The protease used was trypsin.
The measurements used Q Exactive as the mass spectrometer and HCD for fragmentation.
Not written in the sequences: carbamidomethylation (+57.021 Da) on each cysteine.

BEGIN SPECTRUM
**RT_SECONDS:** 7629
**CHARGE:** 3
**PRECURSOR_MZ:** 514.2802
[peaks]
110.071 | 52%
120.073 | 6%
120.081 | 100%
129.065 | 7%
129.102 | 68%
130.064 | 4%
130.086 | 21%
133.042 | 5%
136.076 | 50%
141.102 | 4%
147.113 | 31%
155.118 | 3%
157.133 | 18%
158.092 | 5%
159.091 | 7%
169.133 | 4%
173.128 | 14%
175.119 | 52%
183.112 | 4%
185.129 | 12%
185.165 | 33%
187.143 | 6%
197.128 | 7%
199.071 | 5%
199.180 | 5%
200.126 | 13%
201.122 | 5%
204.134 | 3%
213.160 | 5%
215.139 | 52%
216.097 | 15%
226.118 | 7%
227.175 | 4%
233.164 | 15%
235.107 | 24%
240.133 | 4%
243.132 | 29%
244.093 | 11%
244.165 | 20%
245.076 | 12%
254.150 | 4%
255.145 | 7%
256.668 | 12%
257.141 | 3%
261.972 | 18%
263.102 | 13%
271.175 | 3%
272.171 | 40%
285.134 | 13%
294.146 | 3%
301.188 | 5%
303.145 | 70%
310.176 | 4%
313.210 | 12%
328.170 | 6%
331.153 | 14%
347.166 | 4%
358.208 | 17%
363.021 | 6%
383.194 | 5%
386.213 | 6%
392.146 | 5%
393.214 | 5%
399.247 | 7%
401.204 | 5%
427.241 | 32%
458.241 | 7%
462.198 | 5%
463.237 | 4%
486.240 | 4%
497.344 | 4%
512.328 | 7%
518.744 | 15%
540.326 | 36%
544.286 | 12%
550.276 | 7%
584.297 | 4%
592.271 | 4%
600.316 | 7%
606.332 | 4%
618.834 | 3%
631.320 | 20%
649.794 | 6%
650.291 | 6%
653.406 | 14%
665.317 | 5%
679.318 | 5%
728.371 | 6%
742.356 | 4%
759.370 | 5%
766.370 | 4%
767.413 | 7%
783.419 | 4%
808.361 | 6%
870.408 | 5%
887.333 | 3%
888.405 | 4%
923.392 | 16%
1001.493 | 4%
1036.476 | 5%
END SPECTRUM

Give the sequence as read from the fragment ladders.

Precursor m/z = 514.2802, charge = 3+, neutral mass = 1539.819 Da.

Take water plus a proton (19.018) as the start and read the y series from the C-terminus:
y1 147.113: +128.095 = K
y2 244.165: +97.052 = P
y3 301.188: +57.023 = G
y4 358.208: +57.020 = G
y5 544.286: +186.078 = W
y6 631.320: +87.034 = S
y7 759.370: +128.050 = Q
y8 888.405: +129.035 = E
y9 1001.493: +113.088 = L/I
Last y ion to MH+: 539.33 = a gap of unknown composition

b series, read from the N-terminus, beginning at a proton (1.007):
b 328.170: +327.163 = a gap of unknown composition
b 427.241: +99.071 = V
b 540.326: +113.085 = L/I
b 653.406: +113.080 = L/I

That gives <gap 327.163>VLLEQSWGGPK; these steps do not settle the rest. L = Leu or Ile.

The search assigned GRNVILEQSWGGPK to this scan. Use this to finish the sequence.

GRN accounts for the 327.163 gap (calc. 327.166).
Calculated mass 1539.816 Da; observed 1539.819 Da.

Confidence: 0.99
Peaks accounted for: 129.102 y1-H2O+, 540.326 b5+, 427.241 b4+, 147.113 y1+, 130.086 y1-NH3+, 631.320 y6+, 244.165 y2+, 358.208 y4+, 653.406 b6+, 544.286 y5+, 512.328 a5+, 159.091 imm(W), 399.247 a4+, 328.170 b3+, 759.370 y7+, 301.188 y3+, 870.408 y8-H2O+, 888.405 y8+, 742.356 y7-NH3+, 1001.493 y9+